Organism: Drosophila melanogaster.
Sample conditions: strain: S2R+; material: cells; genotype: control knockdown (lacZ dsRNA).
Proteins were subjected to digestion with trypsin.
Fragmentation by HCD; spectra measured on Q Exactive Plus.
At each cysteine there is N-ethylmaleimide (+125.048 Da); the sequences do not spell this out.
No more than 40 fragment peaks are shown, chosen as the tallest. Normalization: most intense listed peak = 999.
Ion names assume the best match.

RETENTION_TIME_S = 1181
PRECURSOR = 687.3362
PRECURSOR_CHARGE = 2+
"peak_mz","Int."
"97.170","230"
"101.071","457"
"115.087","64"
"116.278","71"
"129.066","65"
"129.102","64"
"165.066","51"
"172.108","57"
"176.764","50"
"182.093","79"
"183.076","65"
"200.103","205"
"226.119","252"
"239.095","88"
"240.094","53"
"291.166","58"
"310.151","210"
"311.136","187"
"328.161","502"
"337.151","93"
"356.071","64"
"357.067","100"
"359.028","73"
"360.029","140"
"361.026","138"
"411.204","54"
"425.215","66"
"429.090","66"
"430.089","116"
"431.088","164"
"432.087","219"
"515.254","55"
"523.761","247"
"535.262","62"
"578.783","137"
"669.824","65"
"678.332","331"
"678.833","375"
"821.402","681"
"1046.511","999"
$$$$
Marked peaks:
291.17: y3
821.40: y9
411.20: y9 2+
1046.51: y11
523.76: y11 2+
200.10: b2
328.16: b3
425.22: b4
129.10: y1-H2O
578.78: y12-H2O 2+
182.09: b2-H2O
183.08: b2-NH3
310.15: b3-H2O
311.14: b3-NH3
535.26: b5-H2O
101.07: a1
172.11: a2
678.33: prec-H2O 2+
226.12: internal QP
678.83: prec-H2O 2+ isotope
Putative peptide: QAQPQPSTSSASGK (high)
Mods: none
Calculated monoisotopic mass: 1372.6583 Da
Precursor error: -0.3 ppm
Intensity explained: 72%
Bonds covered: 5 of 13
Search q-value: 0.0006
Protein match: Protein purity of essence (poe, Q9VLT5)
Observed mass: 1372.658 Da
Residues the ladder does not order: Q1-A2, P6-A11, S12-K14